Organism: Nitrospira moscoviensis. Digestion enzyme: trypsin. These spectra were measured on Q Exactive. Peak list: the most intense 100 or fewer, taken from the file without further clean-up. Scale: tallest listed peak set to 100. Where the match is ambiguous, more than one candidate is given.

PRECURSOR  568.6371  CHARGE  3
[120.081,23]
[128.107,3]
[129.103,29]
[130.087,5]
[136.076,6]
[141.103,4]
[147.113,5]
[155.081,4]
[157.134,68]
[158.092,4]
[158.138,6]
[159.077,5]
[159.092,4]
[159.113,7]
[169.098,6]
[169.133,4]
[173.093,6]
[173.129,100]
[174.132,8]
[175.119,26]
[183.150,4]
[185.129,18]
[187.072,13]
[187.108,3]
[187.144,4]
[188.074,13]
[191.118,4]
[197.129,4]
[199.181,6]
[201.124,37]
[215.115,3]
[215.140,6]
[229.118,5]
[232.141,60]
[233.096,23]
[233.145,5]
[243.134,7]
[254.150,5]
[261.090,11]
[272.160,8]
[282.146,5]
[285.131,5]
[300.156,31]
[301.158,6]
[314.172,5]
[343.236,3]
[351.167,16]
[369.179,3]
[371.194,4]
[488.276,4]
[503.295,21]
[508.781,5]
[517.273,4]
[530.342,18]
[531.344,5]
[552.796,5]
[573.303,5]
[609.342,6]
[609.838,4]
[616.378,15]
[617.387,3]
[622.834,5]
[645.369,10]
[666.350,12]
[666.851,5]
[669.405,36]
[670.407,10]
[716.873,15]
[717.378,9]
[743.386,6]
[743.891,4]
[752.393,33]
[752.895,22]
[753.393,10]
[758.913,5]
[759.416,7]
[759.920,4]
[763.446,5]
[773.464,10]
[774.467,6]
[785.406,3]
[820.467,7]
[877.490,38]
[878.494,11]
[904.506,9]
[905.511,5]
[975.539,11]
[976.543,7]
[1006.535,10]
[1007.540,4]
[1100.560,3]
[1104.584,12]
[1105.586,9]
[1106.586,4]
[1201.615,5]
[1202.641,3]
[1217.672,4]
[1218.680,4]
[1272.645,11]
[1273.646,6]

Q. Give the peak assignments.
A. 175.119: y1 +R, 232.141: y2 +G, 517.273: y5 +LGD, 508.781: y9^2, 573.303: y10^2 +E, 622.834: y11^2 +V, 666.350: y12^2 +S, 716.873: y13^2 +T, 752.393: y14^2 +A, 201.124: b2 +SL, 272.160: b3 +A, 158.092: y1-NH3, 215.115: y2-NH3, 743.386: y14-H2O^2, 254.150: b3-H2O, 173.129: a2, 174.132: a2 iso1, 233.145: y2 iso1, 666.851: y12^2 iso1, 717.378: y13^2 iso1, 743.891: y14-H2O^2 iso1, 752.895: y14^2 iso1, 753.393: y14^2 iso2

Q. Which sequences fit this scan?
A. SLATSVETIRELGDGR (confidence 0.99)
Probable co-eluting peptide: AIDALIEAMKDGAVKR (3+), giving 185.129: b2, 300.156: b3, 371.194: b4, 530.342: y5, 645.369: y6, 773.464: y7, 904.506: y8, 975.539: y9, 1104.584: y10, 1217.672: y11